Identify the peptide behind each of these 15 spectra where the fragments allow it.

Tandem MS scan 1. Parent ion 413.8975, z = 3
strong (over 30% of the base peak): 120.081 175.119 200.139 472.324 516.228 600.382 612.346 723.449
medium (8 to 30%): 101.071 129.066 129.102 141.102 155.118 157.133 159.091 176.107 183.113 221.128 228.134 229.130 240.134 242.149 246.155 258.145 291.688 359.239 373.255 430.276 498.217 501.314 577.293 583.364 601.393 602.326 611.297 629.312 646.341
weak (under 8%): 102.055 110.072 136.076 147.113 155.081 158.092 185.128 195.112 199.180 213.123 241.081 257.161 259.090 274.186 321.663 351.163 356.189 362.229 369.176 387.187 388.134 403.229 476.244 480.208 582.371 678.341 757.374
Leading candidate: no confident match

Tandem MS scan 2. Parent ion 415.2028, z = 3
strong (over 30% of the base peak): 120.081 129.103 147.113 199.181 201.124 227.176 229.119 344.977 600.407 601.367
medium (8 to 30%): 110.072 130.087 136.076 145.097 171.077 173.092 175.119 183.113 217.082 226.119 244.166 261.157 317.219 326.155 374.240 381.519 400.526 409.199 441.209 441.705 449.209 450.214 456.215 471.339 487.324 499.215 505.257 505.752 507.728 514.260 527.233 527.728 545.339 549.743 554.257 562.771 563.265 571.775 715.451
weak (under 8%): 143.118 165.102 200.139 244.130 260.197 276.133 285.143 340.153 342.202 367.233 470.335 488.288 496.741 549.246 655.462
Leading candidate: TDLLLEPYNK with a potassium ion in place of a proton (+37.956 Da) (unlocalised) (confidence 30%) or KDRTGMNYMK (confidence 5%) or none of these (confidence 65%)
Different peptides fit this precursor.
Fragment matches, taking the likeliest candidate: 129.103: y1-H2O, 147.113: y1, 261.157: y2, 130.087: y1-NH3, 505.752: y8-NH3++, 563.265: y9-NH3++, 136.076: immonium Y, 217.082: b2, 505.257: y8-H2O++, 562.771: y9-H2O++, 571.775: y9++, 514.260: y8++, 449.209: y7-NH3++, 409.199: parent-H2O+++, 381.519: y9+++, 244.130: y2-NH3, 342.202: int(DLL)

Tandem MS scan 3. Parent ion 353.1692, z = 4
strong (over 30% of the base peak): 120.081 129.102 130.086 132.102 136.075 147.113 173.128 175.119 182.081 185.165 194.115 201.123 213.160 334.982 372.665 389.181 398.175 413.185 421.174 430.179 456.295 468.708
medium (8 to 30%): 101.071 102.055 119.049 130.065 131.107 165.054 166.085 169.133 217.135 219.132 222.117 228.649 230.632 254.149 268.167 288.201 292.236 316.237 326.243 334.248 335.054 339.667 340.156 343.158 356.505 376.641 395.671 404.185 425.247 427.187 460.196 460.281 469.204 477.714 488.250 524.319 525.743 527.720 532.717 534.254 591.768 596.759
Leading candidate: no peptide assigned

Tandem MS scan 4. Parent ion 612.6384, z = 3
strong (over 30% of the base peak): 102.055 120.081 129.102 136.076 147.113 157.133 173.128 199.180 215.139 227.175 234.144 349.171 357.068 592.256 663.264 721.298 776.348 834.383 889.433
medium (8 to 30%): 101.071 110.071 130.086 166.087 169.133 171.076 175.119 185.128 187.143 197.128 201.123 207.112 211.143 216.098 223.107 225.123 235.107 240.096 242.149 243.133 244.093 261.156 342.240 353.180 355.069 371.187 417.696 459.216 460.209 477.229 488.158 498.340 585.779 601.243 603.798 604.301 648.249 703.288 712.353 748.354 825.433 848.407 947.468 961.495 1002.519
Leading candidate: KM(+15.99)EEEILLLEDQN(+0.98)SK (confidence 99%)
Fragment matches: 776.348: b6, 234.144: y2, 889.433: b7, 721.298: y6, 199.180: int(IL-CO), 834.383: y7, 129.102: y1-H2O, 592.256: y5, 663.264: b5, 147.113: y1, 227.175: int(IL), 349.171: y3, 215.139: int(EI-CO), 102.055: immonium E, 947.468: y8, 101.071: immonium Q, 1002.519: b8, 216.098: int(DQ-CO), 243.133: int(EI), 477.229: y4, 130.086: y1-NH3, 244.093: int(DQ), 825.433: b7-CH4SO, 712.353: b6-CH4SO, 703.288: y6-H2O, 459.216: y4-H2O, 488.158: int(EDQN(+0.98)), 166.087: y3-H2O++, 225.123: int(EI-H2O), 748.354: a6, 417.696: y7++

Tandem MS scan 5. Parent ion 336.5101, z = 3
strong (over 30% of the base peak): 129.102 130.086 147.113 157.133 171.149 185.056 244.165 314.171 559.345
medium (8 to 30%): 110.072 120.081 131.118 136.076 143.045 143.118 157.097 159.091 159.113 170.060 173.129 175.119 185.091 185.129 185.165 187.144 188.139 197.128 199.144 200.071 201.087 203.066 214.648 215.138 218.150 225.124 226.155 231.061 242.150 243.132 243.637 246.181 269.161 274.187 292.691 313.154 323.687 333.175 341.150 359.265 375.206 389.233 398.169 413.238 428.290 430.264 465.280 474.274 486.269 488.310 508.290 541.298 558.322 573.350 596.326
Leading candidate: DDPSKPVHL (confidence 25%) or none of these (confidence 75%)
Fragment matches: 110.072: immonium H, 203.066: a2, 269.161: y2, 389.233: y7++, 465.280: y4, 231.061: b2

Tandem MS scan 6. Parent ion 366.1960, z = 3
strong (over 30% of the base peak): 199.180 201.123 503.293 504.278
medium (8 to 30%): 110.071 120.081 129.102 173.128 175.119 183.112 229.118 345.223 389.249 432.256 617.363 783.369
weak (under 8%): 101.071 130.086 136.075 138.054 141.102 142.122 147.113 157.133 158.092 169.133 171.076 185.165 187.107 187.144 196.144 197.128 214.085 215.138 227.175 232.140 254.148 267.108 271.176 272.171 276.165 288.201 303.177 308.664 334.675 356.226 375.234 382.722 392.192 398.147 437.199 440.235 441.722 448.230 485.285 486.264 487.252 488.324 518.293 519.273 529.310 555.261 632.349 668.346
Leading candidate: LTVDLDHQR (confidence 90%)
Fragment matches: 175.119: y1, 110.071: immonium H, 783.369: y6, 440.235: y3, 187.144: a2, 392.192: y6++, 197.128: b2-H2O, 555.261: y4, 158.092: y1-NH3, 668.346: y5, 441.722: y7++, 215.138: b2, 303.177: y2, 101.071: immonium Q, 334.675: y5++

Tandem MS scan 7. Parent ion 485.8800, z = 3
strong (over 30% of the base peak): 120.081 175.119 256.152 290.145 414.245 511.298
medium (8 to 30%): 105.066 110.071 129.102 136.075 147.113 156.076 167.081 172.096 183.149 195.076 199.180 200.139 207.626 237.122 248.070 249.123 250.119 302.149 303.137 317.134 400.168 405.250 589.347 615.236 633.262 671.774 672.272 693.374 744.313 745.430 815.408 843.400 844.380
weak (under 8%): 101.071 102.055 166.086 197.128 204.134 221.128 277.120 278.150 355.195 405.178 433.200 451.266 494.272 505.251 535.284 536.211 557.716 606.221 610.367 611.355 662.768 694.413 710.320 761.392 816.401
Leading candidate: ILDSVGIEADDDR and a calcium ion in place of two protons (+37.947 Da), position not fixed by the fragments (confidence 40%) or none of these (confidence 60%)
Fragment matches: 175.119: y1, 290.145: y2, 199.180: a2, 615.236: y11++, 672.272: y12++ iso1, 671.774: y12++, 405.178: y3, 662.768: y12-H2O++, 557.716: y10++, 606.221: y11-H2O++

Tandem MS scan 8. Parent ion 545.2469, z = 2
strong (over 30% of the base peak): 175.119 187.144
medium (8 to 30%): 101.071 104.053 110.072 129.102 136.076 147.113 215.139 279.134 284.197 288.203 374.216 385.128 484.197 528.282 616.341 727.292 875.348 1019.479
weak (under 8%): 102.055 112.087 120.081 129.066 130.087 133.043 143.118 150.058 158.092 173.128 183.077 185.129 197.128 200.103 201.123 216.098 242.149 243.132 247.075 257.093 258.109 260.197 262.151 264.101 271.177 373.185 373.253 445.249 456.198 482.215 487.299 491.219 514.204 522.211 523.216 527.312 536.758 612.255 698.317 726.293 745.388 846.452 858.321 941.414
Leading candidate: TIC(+57.02)SHVQNM (confidence 85%) or none of these (confidence 15%)
Fragment matches: 187.144: a2, 215.139: b2, 484.197: int(C(+57.02)SHV), 101.071: immonium Q, 385.128: int(C(+57.02)SH), 875.348: y7, 110.072: immonium H, 104.053: immonium M, 264.101: y2, 150.058: y1, 133.043: immonium C(cam), 247.075: y2-NH3, 858.321: y7-NH3, 197.128: b2-H2O

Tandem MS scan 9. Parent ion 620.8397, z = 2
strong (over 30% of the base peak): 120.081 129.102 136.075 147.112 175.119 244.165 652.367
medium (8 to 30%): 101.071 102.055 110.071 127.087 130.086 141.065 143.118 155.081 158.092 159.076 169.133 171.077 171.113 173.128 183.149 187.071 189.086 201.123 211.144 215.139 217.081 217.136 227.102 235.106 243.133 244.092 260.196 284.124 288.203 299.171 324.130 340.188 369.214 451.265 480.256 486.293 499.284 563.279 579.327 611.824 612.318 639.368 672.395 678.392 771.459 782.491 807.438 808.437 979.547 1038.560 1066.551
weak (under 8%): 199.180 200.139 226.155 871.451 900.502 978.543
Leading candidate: VAQLEQVYIR and a sodium ion in place of a proton (+21.982 Da), position not fixed by the fragments (confidence 90%)
Fragment matches: 175.119: y1, 136.075: immonium Y, 1038.560: a9, 101.071: immonium Q, 1066.551: b9, 451.265: y3, 612.318: parent-NH3++, 143.118: a2, 678.392: y5, 563.279: b5, 171.113: b2, 158.092: y1-NH3, 299.171: b3, 288.203: y2

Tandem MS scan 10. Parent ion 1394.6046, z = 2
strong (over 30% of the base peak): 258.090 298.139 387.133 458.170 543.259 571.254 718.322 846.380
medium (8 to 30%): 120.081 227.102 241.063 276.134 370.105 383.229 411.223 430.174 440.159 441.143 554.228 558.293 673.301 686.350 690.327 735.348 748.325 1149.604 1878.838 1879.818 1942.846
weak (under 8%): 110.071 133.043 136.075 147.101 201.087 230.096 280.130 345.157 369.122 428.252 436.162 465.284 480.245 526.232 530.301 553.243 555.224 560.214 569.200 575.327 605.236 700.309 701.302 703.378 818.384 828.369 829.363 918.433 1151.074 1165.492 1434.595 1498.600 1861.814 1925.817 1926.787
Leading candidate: C(+57.02)PEALFQPSFLGM(+15.99)ESC(+57.02)GIHETTFN (confidence 90%)
Fragment matches: 458.170: b4, 571.254: b5, 387.133: b3, 718.322: b6, 543.259: a5, 298.139: int(PEA), 846.380: b7, 258.090: b2, 411.223: int(PEAL), 690.327: a6, 748.325: y6, 430.174: a4, 227.102: int(PE), 120.081: immonium F, 440.159: b4-H2O, 1878.838: y17-CH4SO, 276.134: int(FQ), 558.293: int(PEALF), 686.350: int(PEALFQ), 110.071: immonium H, 1498.600: y13, 133.043: a1, 1925.817: y17-NH3, 369.122: b3-H2O, 828.369: b7-H2O, 700.309: b6-H2O, 818.384: a7, 553.243: b5-H2O, 1165.492: y10, 1434.595: y13-CH4SO, 230.096: a2, 918.433: y8, 201.087: int(EA), 280.130: y2

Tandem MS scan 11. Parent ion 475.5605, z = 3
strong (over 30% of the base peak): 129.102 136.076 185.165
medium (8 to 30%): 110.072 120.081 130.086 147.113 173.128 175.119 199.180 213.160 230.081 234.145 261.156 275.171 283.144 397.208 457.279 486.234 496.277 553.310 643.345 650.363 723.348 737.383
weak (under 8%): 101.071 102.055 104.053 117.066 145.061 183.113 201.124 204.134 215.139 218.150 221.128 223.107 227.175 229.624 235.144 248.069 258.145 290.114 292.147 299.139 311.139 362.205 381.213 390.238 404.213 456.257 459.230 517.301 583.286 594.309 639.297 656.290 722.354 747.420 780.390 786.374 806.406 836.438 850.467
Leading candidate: LSC(+57.02)FHSFQEAAK (confidence 85%) or none of these (confidence 15%)
Fragment matches: 129.102: y1-H2O, 147.113: y1, 120.081: immonium F, 173.128: a2, 110.072: immonium H, 130.086: y1-NH3, 201.124: b2, 656.290: y11++, 218.150: y2, 102.055: immonium E, 780.390: y7, 101.071: immonium Q, 183.113: b2-H2O, 459.230: y8++

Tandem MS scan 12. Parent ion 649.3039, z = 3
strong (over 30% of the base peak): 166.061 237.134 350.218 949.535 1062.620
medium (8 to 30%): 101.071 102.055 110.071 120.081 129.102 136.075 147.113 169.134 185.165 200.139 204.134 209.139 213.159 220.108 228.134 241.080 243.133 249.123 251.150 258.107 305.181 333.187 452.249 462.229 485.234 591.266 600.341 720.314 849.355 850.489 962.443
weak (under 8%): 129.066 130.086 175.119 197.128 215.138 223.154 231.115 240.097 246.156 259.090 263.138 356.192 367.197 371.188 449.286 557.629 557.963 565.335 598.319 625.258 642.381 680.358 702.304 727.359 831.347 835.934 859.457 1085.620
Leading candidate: NIQELEEQLEEEESAR (confidence 99%)
Fragment matches: 200.139: a2, 720.314: y6, 849.355: y7, 102.055: immonium E, 591.266: y5, 333.187: y3, 962.443: y8, 462.229: y4, 228.134: b2, 101.071: immonium Q, 485.234: b4, 175.119: y1, 727.359: b6, 598.319: b5, 246.156: y2, 356.192: b3, 831.347: y7-H2O, 702.304: y6-H2O

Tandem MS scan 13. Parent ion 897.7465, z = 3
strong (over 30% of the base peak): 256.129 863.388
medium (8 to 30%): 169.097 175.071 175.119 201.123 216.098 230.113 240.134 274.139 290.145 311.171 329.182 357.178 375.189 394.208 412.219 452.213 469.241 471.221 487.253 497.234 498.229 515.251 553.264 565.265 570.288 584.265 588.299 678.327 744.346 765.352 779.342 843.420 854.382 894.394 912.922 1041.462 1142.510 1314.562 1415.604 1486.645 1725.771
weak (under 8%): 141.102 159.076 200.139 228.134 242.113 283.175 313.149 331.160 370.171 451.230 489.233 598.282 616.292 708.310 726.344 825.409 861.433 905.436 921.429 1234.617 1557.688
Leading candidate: AAAAADLANRSGESNTHQDIEEKDR + a sodium ion in place of a proton (+21.982 Da) (site open) (confidence 40%) or LSSEFVFNNPNIKGTC(+57.02)GC(+57.02)GESFNI (confidence 10%) or none of these (confidence 50%)
Different peptides fit this precursor.
Fragment matches, taking the likeliest candidate: 175.119: y1, 894.394: b18++, 290.145: y2

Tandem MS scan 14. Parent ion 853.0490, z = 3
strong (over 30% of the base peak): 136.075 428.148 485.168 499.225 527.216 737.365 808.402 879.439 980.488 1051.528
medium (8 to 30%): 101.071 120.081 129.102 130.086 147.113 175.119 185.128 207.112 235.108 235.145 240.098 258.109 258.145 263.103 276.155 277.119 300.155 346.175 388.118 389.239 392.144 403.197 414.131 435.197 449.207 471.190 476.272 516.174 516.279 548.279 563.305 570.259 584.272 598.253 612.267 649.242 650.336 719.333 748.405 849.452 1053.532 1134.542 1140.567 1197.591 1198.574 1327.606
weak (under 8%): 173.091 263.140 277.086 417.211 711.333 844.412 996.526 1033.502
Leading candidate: LC(+47.98)YVALDFEQEM(+15.99)ATAASSSSLEK (confidence 85%) or none of these (confidence 15%)
Fragment matches: 136.075: immonium Y, 428.148: b3, 499.225: a4, 808.402: y8, 737.365: y7, 879.439: y9, 980.488: y10, 1051.528: y11, 527.216: b4, 485.168: int(C(+47.98)YVA), 235.108: int(DF-CO), 235.145: int(YV-CO), 650.336: y6, 598.253: b5, 120.081: immonium F, 258.109: int(EQ), 414.131: int(C(+47.98)YV), 147.113: y1, 276.155: y2, 263.103: int(DF), 719.333: y14-H2O++, 476.272: y4, 563.305: y5, 240.098: int(EQ-H2O), 1327.606: y13, 392.144: int(DFE), 570.259: a5, 300.155: int(ALD), 277.119: int(FE), 130.086: y1-NH3, 101.071: immonium Q, 258.145: y2-H2O, 389.239: y3, 185.128: int(AL), 129.102: y1-H2O, 263.140: int(YV), 173.091: int(AT), 711.333: b6, 277.086: int(EM(+15.99))

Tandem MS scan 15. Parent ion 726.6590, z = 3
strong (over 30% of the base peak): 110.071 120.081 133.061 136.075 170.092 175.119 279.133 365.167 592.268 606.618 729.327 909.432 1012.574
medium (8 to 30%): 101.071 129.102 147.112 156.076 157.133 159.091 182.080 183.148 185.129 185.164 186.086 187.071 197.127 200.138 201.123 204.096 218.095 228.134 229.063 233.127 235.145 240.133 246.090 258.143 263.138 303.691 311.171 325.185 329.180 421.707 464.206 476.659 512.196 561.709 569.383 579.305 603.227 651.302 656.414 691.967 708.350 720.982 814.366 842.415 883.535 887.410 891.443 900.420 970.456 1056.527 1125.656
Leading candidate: NMDPLNDNVATLLHQSSDR with a potassium ion in place of a proton (+37.956 Da); the site is not settled (confidence 40%) or none of these (confidence 60%)
Fragment matches: 175.119: y1, 729.327: y6, 592.268: y5, 606.618: y16+++, 110.071: immonium H, 365.167: y6++, 909.432: y16++, 720.982: parent-NH3+++, 218.095: a2, 842.415: y7, 246.090: b2, 464.206: y4, 101.071: immonium Q, 1056.527: y9, 325.185: int(PLN), 421.707: y7++, 900.420: y16-H2O++, 229.063: b2-NH3

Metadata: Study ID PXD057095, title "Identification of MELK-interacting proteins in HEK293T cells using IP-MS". The sample was prepared from Homo sapiens. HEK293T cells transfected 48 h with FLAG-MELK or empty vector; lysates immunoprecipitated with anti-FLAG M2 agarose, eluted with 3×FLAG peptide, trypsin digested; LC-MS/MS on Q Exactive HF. The sample: strain: HEK293T; material: cell lysate; extract: anti-FLAG immunoprecipitate, 3×FLAG peptide eluate; time: 48 h after transfection. Protein digestion was performed with trypsin. Instrument and fragmentation method: Q Exactive HF, HCD.